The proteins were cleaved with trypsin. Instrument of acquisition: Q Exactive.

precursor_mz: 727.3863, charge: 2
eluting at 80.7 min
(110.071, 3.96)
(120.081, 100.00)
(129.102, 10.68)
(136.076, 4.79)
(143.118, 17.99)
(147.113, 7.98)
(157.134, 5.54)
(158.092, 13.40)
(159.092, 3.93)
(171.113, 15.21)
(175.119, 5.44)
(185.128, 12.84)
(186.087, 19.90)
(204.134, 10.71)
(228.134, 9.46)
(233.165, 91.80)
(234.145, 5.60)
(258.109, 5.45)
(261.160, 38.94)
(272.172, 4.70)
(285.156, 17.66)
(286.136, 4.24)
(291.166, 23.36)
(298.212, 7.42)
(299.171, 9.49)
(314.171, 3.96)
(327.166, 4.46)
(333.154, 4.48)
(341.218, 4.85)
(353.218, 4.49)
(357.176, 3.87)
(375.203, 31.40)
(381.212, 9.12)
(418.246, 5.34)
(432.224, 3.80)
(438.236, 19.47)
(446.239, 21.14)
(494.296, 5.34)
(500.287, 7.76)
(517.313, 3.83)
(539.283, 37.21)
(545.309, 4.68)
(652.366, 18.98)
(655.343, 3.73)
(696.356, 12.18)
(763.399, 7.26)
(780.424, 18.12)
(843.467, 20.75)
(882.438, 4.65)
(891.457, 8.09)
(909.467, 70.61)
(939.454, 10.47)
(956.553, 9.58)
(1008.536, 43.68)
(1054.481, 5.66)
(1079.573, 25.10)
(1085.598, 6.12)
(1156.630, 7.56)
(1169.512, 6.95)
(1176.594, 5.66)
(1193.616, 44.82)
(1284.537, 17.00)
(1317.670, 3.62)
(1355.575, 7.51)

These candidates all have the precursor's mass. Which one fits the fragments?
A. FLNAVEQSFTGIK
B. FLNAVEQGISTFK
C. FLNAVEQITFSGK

C = FLNAVEQITFSGK. b and y ion matches: 11 for A, 11 for B and 15 for C.

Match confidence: 99%
Assignments:
120.081  imm F
129.102  y1-H2O
143.118  internal-AV-CO
147.113  y1
158.092  internal-NA-CO
171.113  internal-AV
186.087  internal-NA
204.134  y2
228.134  internal-LN
233.165  a2
258.109  internal-EQ
261.160  b2
285.156  internal-NAV
291.166  y3
299.171  internal-LNA
357.176  internal-VEQ
375.203  b3
418.246  a4
438.236  y4
446.239  b4
517.313  a5
539.283  y5
545.309  b5
652.366  y6
763.399  y7-NH3
780.424  y7
891.457  y8-H2O
909.467  y8
1008.536  y9
1079.573  y10
1176.594  y11-NH3
1193.616  y11